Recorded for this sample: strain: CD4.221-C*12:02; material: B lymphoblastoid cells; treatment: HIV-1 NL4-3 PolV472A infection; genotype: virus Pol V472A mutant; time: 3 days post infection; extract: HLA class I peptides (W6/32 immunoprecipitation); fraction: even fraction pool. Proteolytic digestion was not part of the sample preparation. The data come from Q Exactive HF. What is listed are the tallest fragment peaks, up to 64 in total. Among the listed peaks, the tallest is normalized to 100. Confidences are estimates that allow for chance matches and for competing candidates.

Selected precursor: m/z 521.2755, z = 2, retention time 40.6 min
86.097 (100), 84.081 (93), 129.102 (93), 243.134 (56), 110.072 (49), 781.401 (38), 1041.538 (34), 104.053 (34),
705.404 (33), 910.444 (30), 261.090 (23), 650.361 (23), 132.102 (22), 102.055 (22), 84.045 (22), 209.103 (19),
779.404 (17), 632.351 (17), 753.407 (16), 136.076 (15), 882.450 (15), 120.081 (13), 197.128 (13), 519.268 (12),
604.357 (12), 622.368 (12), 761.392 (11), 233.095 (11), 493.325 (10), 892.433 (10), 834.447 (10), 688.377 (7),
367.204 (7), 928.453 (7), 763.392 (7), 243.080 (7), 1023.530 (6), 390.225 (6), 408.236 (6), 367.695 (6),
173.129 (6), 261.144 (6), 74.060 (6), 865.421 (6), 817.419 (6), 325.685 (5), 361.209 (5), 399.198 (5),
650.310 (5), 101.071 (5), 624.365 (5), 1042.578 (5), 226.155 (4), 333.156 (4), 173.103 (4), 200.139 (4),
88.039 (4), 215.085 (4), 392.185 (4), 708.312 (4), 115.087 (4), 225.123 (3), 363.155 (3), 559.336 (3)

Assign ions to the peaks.
mz,ion
132.10,y1+ +L
261.14,y2+ +E
392.19,y3+ +M
209.10,b2+ +HA
408.24,b4+ +KA
650.36,b6+ +IE
325.69,b6++
781.40,b7+ +M
910.44,b8+ +E
243.13,y2-H2O+
390.23,b4-H2O+
632.35,b6-H2O+
763.39,b7-H2O+
892.43,b8-H2O+
622.37,a6+
753.41,a7+
882.45,a8+
1041.54,precursor+
200.14,internal AK
233.10,internal EM-CO
243.08,internal EM-H2O
261.09,internal EM
84.05,Imm-E-H2O
84.08,Imm-K-NH3
86.10,Imm-L/I
102.06,Imm-E
104.05,Imm-M
110.07,Imm-H

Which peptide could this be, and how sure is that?
* HAKAIEMEL | 0.99

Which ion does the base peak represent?
m/z 86.097 is assigned as Imm-L/I, that is, the immonium ion of leucine or isoleucine.

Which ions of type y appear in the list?
y1, y2 and y3.

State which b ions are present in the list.
b2, b4, b6, b7 and b8.